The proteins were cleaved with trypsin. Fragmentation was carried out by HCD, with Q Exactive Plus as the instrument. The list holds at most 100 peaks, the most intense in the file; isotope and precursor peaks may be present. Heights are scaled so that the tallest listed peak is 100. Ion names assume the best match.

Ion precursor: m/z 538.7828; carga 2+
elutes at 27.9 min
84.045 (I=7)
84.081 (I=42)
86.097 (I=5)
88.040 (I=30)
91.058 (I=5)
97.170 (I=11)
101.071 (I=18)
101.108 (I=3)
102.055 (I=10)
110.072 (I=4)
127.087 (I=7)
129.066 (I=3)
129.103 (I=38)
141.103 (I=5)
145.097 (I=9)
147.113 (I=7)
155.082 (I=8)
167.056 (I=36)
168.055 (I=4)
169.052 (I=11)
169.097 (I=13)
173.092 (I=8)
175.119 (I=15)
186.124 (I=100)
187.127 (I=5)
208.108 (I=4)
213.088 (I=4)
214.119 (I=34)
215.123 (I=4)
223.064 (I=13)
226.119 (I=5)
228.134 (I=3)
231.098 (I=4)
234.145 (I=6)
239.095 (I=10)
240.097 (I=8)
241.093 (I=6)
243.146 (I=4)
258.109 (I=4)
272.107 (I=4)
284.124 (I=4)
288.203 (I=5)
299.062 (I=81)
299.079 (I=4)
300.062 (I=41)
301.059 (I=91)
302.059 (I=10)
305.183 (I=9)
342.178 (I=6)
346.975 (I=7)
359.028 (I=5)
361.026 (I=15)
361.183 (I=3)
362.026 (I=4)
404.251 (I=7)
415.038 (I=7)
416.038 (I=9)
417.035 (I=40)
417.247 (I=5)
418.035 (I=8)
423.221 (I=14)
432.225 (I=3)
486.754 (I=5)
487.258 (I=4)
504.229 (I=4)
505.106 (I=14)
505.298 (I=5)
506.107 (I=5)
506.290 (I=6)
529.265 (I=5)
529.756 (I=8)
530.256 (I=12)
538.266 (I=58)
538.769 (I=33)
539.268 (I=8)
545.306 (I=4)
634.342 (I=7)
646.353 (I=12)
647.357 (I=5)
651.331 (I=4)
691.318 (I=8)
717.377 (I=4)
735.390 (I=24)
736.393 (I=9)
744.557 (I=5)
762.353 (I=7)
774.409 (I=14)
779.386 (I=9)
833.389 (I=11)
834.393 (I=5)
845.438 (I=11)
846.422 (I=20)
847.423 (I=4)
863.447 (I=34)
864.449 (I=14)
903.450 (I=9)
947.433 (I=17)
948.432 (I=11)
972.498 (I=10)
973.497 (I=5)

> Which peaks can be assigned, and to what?
m/z 84.05: immonium E-18
m/z 84.08: immonium K-17
m/z 101.07: immonium Q
m/z 101.11: immonium K
m/z 102.06: immonium E
m/z 129.10: y1-18
m/z 147.11: y1
m/z 186.12: a2
m/z 187.13: a2 iso1
m/z 214.12: b2
m/z 215.12: b2 iso1
m/z 234.15: y2
m/z 305.18: y3
m/z 342.18: b3
m/z 404.25: y4
m/z 423.22: y8-18^2+
m/z 432.23: y8^2+
m/z 505.30: y5
m/z 634.34: y6
m/z 717.38: y7-18
m/z 735.39: y7
m/z 736.39: y7 iso1
m/z 845.44: y8-18
m/z 846.42: y8-17
m/z 847.42: y8-17 iso1
m/z 863.45: y8
m/z 864.45: y8 iso1

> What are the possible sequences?
NVQTETVASK - 99%